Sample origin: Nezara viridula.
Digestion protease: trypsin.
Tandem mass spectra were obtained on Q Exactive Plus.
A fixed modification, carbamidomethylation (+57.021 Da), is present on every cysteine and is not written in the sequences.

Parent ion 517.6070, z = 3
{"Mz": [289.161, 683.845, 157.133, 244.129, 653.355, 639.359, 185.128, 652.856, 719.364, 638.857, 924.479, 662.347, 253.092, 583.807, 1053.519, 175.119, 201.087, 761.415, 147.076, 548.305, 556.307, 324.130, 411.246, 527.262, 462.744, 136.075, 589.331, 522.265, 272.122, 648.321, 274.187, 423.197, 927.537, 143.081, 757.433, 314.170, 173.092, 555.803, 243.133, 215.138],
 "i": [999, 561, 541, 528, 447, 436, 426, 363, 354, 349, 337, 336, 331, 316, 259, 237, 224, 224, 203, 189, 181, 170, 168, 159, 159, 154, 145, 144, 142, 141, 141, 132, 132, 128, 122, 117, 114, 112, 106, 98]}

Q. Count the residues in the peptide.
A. The peptide has 13 residues.

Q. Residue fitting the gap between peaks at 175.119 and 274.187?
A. The peaks are 99.068 apart, matching valine (V) with residue mass 99.068.

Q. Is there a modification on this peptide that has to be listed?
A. The answer is no.

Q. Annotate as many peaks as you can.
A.
ion	m/z
y1	175.119
y2	274.187
y3	411.246
y4	548.305
y5	662.347
y6	761.415
y7	924.479
y7 2+	462.744
y8	1053.519
y8 2+	527.262
y9 2+	583.807
y11 2+	683.845
y12 2+	719.364
b2	185.128
a2	157.133
int(AA)	143.081
int(AE-CO)	173.092
int(AE)	201.087
int(EL-CO)	215.138
int(EL)	243.133
int(AAE)	272.122
int(AEL)	314.170
Imm-Y	136.075

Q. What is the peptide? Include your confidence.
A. IAAELEYVNHHVR
Estimated confidence: 0.99
Probably co-isolated: DHAVVVGIYRPPPK, charge 3, m/z 516.63; its peaks: b2 253.092, b3 324.130, b4 423.197, b5 522.265, y6 757.433, y8 927.537